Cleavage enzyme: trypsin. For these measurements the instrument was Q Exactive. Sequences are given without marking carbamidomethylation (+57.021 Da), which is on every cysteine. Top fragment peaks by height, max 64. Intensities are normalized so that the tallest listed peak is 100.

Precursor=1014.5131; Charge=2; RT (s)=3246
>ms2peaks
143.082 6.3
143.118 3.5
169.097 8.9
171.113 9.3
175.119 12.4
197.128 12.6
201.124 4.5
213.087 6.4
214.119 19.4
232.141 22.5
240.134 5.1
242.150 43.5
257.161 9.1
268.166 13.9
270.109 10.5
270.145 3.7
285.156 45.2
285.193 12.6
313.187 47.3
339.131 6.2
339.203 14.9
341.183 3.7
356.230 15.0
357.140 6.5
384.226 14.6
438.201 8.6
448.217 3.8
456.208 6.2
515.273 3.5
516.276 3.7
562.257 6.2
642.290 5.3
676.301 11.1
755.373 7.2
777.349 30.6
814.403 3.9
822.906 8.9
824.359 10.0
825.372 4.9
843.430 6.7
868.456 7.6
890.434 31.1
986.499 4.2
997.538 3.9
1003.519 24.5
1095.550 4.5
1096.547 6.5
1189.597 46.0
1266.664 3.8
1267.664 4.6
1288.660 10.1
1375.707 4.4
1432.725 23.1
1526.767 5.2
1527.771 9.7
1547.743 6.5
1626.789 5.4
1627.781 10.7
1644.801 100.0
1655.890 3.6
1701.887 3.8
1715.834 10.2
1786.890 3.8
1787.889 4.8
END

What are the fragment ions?
143.082 -> b2 | 143.118 -> AV-CO internal | 169.097 -> AP internal | 171.113 -> AV internal | 175.119 -> y1 | 213.087 -> PD internal | 232.141 -> y2 | 240.134 -> AAP internal | 242.150 -> b3 | 270.109 -> PDG internal | 285.193 -> a4 | 313.187 -> b4 | 339.203 -> VAAP internal | 356.230 -> a5 | 357.140 -> PDGS internal | 384.226 -> b5 | 448.217 -> y4 | 456.208 -> PDGSV internal | 562.257 -> y5 | 642.290 -> PDGSVW internal | 676.301 -> y6 | 777.349 -> y7 | 822.906 -> y15²⁺ | 890.434 -> y8 | 986.499 -> y9-NH3 | 1003.519 -> y9 | 1189.597 -> y10 | 1288.660 -> y11 | 1375.707 -> y12 | 1432.725 -> y13 | 1547.743 -> y14 | 1626.789 -> y15-H2O | 1627.781 -> y15-NH3 | 1644.801 -> y15 | 1715.834 -> y16

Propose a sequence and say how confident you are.
AAVAAPDGSVWLLTNNTDGR
Reliability: 99%